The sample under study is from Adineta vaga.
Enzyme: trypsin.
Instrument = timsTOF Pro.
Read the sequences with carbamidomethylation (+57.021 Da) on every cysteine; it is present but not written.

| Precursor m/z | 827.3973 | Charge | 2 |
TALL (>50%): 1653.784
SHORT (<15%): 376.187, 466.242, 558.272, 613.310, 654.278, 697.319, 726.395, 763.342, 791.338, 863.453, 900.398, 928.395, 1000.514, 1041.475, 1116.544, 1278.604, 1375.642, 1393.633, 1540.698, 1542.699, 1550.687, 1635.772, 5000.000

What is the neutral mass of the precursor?
1652.780 Da, found by subtracting 1.00728 from the m/z and multiplying the difference by 2.

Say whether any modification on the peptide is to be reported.
Nope.

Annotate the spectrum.
466.242 is y3 +QYR; 613.310 is y4 +F; 726.395 is y5 +I; 863.453 is y6 +H; 1000.514 is y7 +H; 558.272 is y8++ +D; 1278.604 is y9 +Y; 1393.633 is y10 +D; 697.319 is y10++; 1540.698 is y11 +F; 376.187 is b3 +LFD; 654.278 is b5 +YD; 791.338 is b6 +H; 928.395 is b7 +H; 1041.475 is b8 +I; 763.342 is a6; 900.398 is a7; 1653.784 is precursor

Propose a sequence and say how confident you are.
LFDYDHHIFQYR (prob. 99%)

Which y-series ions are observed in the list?
y3, y4, y5, y6, y7, y8, y9, y10 and y11.

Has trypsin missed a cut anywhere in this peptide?
Zero.

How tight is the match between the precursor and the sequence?
Calculated m/z: 827.3941; error: +3.9 ppm.